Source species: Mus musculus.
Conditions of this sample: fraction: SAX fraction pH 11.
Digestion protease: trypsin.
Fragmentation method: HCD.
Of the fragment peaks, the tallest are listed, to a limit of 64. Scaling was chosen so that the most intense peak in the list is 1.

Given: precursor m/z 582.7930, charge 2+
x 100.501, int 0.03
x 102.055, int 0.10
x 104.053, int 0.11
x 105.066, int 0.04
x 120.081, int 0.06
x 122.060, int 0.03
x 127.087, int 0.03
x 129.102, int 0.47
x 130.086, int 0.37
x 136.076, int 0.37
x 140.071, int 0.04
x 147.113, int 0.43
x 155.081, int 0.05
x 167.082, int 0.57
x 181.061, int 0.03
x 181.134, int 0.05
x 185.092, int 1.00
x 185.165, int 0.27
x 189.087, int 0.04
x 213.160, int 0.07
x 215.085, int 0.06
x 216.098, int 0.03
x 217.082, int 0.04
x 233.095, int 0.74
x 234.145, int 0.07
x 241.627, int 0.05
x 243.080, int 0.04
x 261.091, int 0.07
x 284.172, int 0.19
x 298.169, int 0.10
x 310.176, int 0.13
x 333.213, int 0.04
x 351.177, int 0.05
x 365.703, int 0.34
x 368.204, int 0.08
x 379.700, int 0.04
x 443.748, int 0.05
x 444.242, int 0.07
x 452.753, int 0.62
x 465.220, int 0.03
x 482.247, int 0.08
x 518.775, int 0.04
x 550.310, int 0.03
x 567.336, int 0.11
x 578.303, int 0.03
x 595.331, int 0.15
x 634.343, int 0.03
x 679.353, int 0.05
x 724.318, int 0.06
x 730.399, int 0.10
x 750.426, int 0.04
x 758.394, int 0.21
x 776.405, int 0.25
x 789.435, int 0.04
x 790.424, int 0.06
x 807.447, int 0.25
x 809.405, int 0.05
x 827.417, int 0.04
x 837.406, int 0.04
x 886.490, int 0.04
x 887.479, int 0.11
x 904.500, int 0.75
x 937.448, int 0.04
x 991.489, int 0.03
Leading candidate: EMPGGRNLYK
Confidence: 99%
Mass error: -3.7 ppm | Explained intensity: 54% | Backbone bonds with an ion: 5 of 9 | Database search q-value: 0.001 | Organism: Mus musculus | Order not shown by the fragments: E1-M2, G5-L8
Annotated peaks:
x 100.501, int 0.03, id none
x 102.055, int 0.10, id a1
x 104.053, int 0.11, id Imm-M
x 105.066, int 0.04, id none
x 120.081, int 0.06, id none
x 122.060, int 0.03, id none
x 127.087, int 0.03, id int PG-28
x 129.102, int 0.47, id y1-18
x 130.086, int 0.37, id y1-17
x 136.076, int 0.37, id Imm-Y
x 140.071, int 0.04, id none
x 147.113, int 0.43, id y1
x 155.081, int 0.05, id int PG
x 167.082, int 0.57, id none
x 181.061, int 0.03, id none
x 181.134, int 0.05, id none
x 185.092, int 1.00, id none
x 185.165, int 0.27, id none
x 189.087, int 0.04, id none
x 213.160, int 0.07, id none
x 215.085, int 0.06, id none
x 216.098, int 0.03, id none
x 217.082, int 0.04, id none
x 233.095, int 0.74, id a2
x 234.145, int 0.07, id none
x 241.627, int 0.05, id none
x 243.080, int 0.04, id b2-18
x 261.091, int 0.07, id b2
x 284.172, int 0.19, id none
x 298.169, int 0.10, id none
x 310.176, int 0.13, id y2
x 333.213, int 0.04, id none
x 351.177, int 0.05, id none
x 365.703, int 0.34, id none
x 368.204, int 0.08, id int PGGR
x 379.700, int 0.04, id none
x 443.748, int 0.05, id none
x 444.242, int 0.07, id y8-17^2
x 452.753, int 0.62, id y8^2
x 465.220, int 0.03, id none
x 482.247, int 0.08, id int PGGRN
x 518.775, int 0.04, id none
x 550.310, int 0.03, id none
x 567.336, int 0.11, id none
x 578.303, int 0.03, id none
x 595.331, int 0.15, id int PGGRNL
x 634.343, int 0.03, id none
x 679.353, int 0.05, id none
x 724.318, int 0.06, id b7-18
x 730.399, int 0.10, id none
x 750.426, int 0.04, id y6
x 758.394, int 0.21, id none
x 776.405, int 0.25, id none
x 789.435, int 0.04, id none
x 790.424, int 0.06, id y7-17
x 807.447, int 0.25, id y7
x 809.405, int 0.05, id none
x 827.417, int 0.04, id none
x 837.406, int 0.04, id b8-18
x 886.490, int 0.04, id none
x 887.479, int 0.11, id y8-17
x 904.500, int 0.75, id y8
x 937.448, int 0.04, id none
x 991.489, int 0.03, id none